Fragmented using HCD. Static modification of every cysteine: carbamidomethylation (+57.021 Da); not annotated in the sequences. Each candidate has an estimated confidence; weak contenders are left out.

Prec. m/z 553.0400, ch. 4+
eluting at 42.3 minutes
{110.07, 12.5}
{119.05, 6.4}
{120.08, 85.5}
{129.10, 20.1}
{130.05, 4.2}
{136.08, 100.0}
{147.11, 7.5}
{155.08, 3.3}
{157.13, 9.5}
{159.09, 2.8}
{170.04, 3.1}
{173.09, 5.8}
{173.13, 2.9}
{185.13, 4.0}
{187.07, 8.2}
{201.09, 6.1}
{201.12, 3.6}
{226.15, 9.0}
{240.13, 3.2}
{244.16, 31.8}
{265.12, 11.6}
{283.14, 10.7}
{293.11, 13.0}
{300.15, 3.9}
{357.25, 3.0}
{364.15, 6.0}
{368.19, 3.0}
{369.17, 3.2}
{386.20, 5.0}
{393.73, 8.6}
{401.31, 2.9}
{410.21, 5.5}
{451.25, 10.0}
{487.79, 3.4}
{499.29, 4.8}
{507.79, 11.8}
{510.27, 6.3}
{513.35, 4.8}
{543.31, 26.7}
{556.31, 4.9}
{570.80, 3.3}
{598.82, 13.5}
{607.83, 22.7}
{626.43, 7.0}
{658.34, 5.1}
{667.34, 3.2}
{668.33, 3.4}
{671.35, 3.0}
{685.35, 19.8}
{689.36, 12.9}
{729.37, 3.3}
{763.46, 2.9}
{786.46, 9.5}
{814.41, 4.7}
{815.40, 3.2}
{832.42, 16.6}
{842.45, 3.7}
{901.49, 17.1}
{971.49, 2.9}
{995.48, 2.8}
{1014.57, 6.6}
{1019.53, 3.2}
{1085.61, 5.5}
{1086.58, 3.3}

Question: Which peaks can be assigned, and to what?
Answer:
y1	147.11
y2	244.16
y3	357.25
y4	513.35
y5	626.43
y6	786.46
y6²⁺	393.73
y7	901.49
y7²⁺	451.25
y8	1014.57
y8²⁺	507.79
y9	1085.61
y9²⁺	543.31
y10²⁺	607.83
y11²⁺	689.36
b3	386.20
b4	499.29
b5	556.31
b6	685.35
b7	832.42
b8	995.48
y1-H2O	129.10
y2-H2O	226.15
y10-H2O²⁺	598.82
b2-H2O	240.13
b3-NH3	369.17
b6-H2O	667.34
b6-NH3	668.33
b7-H2O	814.41
b7-NH3	815.40
internal-AL-CO	157.13
internal-EA-CO	173.09
internal-AL	185.13
internal-GE	187.07
internal-EA	201.09
internal-YE-CO	265.12
internal-YE	293.11
internal-LGE	300.15
internal-YEA	364.15
imm F	120.08
imm Y	136.08

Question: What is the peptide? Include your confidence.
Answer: KEQLGEFYEALDCLRIPK (confidence 99%)

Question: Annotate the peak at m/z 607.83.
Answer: What appears at m/z 607.83 is y10²⁺, namely the last 10 residues (EALDCLRIPK), charge 2+.

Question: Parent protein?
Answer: Alpha-1-acid glycoprotein 1 (ORM1, P02763), residues 153 to 170.